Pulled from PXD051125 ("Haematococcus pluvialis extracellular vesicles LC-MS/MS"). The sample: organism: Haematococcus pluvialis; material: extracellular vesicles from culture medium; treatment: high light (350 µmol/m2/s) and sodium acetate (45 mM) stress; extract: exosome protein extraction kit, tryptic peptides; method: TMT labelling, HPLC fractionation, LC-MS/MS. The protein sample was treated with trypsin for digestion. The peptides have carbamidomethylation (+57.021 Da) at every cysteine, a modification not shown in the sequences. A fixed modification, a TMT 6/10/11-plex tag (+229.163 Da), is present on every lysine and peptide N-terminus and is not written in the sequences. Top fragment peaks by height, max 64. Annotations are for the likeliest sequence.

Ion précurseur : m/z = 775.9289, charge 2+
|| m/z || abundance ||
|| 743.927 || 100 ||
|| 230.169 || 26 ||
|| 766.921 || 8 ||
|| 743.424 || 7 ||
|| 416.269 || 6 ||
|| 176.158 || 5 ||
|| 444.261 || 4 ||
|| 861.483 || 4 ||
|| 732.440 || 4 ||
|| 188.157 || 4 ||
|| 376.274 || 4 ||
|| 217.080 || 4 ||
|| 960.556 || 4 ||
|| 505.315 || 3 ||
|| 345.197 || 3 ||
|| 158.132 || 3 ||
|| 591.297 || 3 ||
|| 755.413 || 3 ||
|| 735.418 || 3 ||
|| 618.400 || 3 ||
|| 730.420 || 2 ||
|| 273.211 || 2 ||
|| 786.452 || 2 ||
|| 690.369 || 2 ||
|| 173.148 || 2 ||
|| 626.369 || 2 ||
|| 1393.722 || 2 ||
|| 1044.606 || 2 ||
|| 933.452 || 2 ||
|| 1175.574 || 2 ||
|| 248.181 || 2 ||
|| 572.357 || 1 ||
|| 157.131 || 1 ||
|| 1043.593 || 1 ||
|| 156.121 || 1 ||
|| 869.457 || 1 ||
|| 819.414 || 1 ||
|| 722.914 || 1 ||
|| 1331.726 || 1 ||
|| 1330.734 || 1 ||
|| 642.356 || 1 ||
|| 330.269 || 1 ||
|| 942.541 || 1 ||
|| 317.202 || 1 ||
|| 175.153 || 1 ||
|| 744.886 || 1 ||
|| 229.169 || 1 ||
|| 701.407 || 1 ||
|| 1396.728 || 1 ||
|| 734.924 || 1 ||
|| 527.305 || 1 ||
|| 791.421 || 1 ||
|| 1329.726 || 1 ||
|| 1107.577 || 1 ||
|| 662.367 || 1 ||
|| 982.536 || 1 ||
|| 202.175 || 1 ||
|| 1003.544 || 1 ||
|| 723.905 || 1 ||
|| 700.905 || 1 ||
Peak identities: whole tag at 230.169, a1 at 317.202, b1 at 345.197, y1 at 376.274, a2 at 416.269, b2 at 444.261, y2 at 505.315, b3 at 591.297, y3 at 618.400, b4-CH4SO at 626.369, a4 at 662.367, b4 at 690.369, y4 at 732.440, prec-CH4SO++ at 743.927, b5-CH4SO at 755.413, prec-H2O++ at 766.921, b5 at 819.414, y5 at 861.483, b6-CH4SO at 869.457, b6 at 933.452, y6-H2O at 942.541, y6 at 960.556, b7-CH4SO at 982.536, y7-CH4SO at 1043.593, y7-CH4SO M+1 at 1044.606, y7 at 1107.577, b8 at 1175.574
Call: DVM[Oxidation]VENIEK
Confidence in the match: 99%
Modifications: oxidation on M3 | Elemental formula: C61[13C]8H117N13[15N]2O22S | Mass error: +0.3 ppm | Explained intensity: 75% | Measured neutral mass: 1549.843 Da